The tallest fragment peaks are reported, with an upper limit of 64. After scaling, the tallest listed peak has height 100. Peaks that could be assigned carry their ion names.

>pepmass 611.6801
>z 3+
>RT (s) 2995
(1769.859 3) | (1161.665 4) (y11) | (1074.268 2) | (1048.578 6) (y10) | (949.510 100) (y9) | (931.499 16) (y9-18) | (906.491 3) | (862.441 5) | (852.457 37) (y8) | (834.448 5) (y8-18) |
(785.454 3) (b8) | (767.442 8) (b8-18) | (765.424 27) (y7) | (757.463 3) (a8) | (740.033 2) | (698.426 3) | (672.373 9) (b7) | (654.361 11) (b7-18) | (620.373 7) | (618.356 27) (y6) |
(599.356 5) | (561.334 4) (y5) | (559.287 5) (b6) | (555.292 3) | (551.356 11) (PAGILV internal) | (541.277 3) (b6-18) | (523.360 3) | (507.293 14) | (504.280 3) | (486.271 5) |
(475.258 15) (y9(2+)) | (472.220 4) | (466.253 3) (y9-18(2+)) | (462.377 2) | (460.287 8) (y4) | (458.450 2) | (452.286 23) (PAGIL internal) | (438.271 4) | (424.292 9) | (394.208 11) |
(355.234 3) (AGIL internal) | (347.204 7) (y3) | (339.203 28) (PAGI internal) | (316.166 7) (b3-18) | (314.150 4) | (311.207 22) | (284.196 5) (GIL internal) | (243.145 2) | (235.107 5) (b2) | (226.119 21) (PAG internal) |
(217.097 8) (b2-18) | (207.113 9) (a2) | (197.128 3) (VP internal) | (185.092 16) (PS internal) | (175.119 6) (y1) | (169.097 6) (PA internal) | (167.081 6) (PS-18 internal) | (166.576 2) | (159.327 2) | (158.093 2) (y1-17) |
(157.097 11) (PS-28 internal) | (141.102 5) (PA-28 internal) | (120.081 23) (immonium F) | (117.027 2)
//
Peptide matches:
1. FSVPAGILVPSFGTLTAR, firm
Modifications: none
Monoisotopic mass: 1832.0196 Da
Mass error: -0.6 ppm
Share of listed intensity explained: 80%
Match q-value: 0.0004
Order not shown by the fragments: F1-S2, V3-G6, T16-A17

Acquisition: Enzyme: trypsin. Instrument for these spectra: Q Exactive.